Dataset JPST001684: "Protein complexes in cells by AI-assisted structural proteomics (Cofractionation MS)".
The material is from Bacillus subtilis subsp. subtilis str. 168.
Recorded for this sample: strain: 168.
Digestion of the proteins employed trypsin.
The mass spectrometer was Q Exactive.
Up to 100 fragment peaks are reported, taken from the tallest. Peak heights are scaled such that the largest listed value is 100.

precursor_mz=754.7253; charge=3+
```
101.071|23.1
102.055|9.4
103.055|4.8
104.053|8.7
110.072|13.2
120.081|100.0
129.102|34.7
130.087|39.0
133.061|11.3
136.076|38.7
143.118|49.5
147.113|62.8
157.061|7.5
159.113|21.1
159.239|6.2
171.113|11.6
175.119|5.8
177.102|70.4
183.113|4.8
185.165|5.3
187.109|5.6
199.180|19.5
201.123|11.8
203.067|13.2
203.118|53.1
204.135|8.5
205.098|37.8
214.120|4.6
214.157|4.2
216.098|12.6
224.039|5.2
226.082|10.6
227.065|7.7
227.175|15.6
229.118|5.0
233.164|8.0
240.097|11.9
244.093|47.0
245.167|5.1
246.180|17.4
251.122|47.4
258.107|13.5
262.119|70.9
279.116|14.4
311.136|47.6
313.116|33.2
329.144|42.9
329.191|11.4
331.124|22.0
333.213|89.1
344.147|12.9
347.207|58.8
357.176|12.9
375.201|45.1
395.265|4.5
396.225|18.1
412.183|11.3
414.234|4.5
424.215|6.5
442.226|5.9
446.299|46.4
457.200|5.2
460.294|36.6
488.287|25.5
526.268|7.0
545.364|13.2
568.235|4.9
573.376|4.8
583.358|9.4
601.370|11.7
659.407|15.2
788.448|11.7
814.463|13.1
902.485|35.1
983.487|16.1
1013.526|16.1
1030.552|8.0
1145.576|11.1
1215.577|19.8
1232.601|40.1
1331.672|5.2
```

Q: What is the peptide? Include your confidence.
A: GFGILIDQSVSDQNENVISVK
Confidence: 0.99

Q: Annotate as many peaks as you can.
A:
ion	m/z
immonium Q	101.071
immonium E	102.055
immonium F	120.081
y1-H2O	129.102
y1-NH3	130.087
int(GI-CO)	143.118
y1	147.113
int(SV-CO)	159.113
int(GI)	171.113
a2	177.102
int(IS-H2O)	183.113
int(SV)	187.109
int(IL-CO)	199.180
int(IS)	201.123
int(SD)	203.067
b2	205.098
int(NV)	214.120
int(QS)	216.098
int(IL)	227.175
int(ID)	229.118
int(DQ)	244.093
y2	246.180
b3	262.119
int(DQS-H2O)	313.116
int(DQS)	331.124
y3	333.213
a4	347.207
int(IDQ)	357.176
b4	375.201
int(NVIS)	414.234
y4	446.299
int(NENV)	457.200
a5	460.294
b5	488.287
y5	545.364
a6	573.376
b6-H2O	583.358
b6	601.370
y6	659.407
y7	788.448
y8	902.485
b10-NH3	1013.526
b10	1030.552
y10	1145.576
b12-NH3	1215.577
b12	1232.601
y12	1331.672

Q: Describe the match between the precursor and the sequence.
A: Calc. m/z 754.7253, error +0.1 ppm.

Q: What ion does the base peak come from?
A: m/z 120.081 is assigned as immonium F, that is, the immonium ion of phenylalanine.

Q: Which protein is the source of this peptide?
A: Uncharacterized protein YqaP (yqaP, P45913), residues 97 to 117.

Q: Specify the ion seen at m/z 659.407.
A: The peak at m/z 659.407 comes from y6, that is, the last 6 residues (NVISVK), charge 1+.